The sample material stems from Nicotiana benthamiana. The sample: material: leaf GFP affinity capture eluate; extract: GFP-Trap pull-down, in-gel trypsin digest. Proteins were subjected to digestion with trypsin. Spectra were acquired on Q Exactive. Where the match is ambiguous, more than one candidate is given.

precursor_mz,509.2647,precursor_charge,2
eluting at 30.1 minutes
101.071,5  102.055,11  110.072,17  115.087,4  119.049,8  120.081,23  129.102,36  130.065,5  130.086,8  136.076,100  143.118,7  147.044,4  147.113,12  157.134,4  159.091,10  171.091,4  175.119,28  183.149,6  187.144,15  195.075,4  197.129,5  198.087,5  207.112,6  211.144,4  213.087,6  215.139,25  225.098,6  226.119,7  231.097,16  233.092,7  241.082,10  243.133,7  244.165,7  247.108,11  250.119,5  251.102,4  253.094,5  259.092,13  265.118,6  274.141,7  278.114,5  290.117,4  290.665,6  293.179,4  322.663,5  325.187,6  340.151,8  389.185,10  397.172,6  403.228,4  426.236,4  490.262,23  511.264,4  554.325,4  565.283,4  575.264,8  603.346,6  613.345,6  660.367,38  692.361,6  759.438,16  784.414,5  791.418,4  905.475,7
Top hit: EEVGLSLDR (0.99)
Modifications: none | Calculated monoisotopic mass: 1016.5138 Da | Explained intensity: 27% | Backbone bonds with an ion: 6 of 8 | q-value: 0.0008 | Neutral mass: 1016.515 Da | Order taken from the database: L7-D8
Annotation:
m/z 102.055: a1
m/z 175.119: y1
m/z 231.097: a2
m/z 241.082: b2-18
m/z 259.092: b2
m/z 340.151: b3-18
m/z 397.172: b4-18
m/z 403.228: y3
m/z 490.262: y4
m/z 603.346: y5
m/z 660.367: y6
m/z 759.438: y7